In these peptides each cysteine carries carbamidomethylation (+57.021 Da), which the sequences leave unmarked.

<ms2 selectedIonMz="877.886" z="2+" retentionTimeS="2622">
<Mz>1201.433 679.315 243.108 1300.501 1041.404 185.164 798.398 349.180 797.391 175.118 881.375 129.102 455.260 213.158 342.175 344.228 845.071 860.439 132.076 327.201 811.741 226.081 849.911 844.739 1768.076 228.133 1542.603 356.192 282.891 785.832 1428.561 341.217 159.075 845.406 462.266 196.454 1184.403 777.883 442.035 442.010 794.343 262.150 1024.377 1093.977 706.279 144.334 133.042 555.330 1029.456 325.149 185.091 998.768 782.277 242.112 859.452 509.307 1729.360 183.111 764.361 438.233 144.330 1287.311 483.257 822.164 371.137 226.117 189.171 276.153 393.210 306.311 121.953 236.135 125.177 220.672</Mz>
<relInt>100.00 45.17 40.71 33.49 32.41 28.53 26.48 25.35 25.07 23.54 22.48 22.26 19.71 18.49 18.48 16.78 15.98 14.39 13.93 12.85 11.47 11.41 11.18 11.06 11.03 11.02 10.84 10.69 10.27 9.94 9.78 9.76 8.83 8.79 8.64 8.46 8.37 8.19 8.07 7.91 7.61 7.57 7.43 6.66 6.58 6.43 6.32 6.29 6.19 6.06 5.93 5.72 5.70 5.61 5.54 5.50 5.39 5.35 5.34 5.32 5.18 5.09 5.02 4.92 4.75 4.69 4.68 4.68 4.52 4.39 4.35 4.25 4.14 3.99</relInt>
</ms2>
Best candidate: VLNQVCCSDGCISSR
Assignment confidence: 99%
Theoretical neutral mass: 1753.7546 Da
Backbone bonds with an ion: 12 of 14
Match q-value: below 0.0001
Protein: EMAP like 3 (EML3, A0A671X4D2)
Position in protein: 75-89
Observed mass: 1753.757 Da
Order not fixed by the main ion series: V1-L2, G10-C11
Peak labels: y1 (175.118) | y2 (262.150) | y3 (349.180) | y4 (462.266) | y6 (679.315) | y7 (794.343) | y8 (881.375) | y9 (1041.404) | y10 (1201.433) | y11 (1300.501) | y12 (1428.561) | y13 (1542.603) | b2 (213.158) | b3 (327.201) | b4 (455.260) | y9-NH3 (1024.377) | y10-NH3 (1184.403) | b4-NH3 (438.233) | a2 (185.164) | int. LN (228.133) | int. NQ (243.108) | int. NQV (342.175) | int. LNQ (356.192) | C(cam) immonium (133.042)

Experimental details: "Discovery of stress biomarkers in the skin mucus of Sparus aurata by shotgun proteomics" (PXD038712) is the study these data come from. Taxon: Sparus aurata. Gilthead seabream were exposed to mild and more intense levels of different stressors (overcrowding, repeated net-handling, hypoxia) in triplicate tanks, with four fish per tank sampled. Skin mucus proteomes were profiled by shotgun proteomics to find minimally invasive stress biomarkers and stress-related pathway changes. Recorded for this sample: material: skin mucus; treatment: hypoxia. Protease for the digest: trypsin. Note that the instrument was Q Exactive.